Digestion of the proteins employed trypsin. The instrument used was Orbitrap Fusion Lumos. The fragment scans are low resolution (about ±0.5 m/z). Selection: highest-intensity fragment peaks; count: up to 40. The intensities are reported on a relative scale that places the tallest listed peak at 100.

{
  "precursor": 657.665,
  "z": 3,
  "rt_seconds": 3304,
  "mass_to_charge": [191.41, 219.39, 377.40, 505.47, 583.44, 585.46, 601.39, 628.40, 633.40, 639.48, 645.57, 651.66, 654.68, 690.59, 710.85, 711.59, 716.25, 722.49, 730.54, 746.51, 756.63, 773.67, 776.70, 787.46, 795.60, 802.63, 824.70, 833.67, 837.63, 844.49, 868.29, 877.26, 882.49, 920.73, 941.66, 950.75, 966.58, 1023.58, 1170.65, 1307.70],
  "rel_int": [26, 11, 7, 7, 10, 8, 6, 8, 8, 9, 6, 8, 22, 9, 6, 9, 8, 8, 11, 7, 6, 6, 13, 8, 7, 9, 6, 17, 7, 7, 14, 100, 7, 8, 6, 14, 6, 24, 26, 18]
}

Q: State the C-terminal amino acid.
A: Lysine, symbol K.

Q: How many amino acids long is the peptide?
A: 17 residues.

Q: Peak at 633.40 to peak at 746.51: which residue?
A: The interval measures 113.11 and matches leucine or isoleucine (L/I), residue mass 113.08.

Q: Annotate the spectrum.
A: 377.40 y3; 505.47 y4; 628.40 y16-H2O+++ or y16-NH3+++; 633.40 y5; 645.57 y11-H2O++; 651.66 p-H2O+++; 654.68 y11++; 710.85 y12++; 746.51 y6; 776.70 y13++; 833.67 y14++; 868.29 y15-H2O++ or y15-NH3++; 877.26 y15++; 941.66 y16-H2O++; 950.75 y16++; 966.58 y8; 1023.58 y9; 1170.65 y10; 1307.70 y11

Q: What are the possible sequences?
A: {"AFSNMLHFGGYLQKTEK": "99%"}

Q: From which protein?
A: Troponin T, cardiac muscle isoform X2 (TNNT2, A0ABM5G6F5), residues 204 to 220.

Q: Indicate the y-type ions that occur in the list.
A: y3, y4, y5, y6, y8, y9, y10, y11, y12, y13, y14, y15 and y16.

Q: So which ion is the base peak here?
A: At m/z 877.26: y15++, corresponding to the last 15 residues (SNMLHFGGYLQKTEK), charge 2+.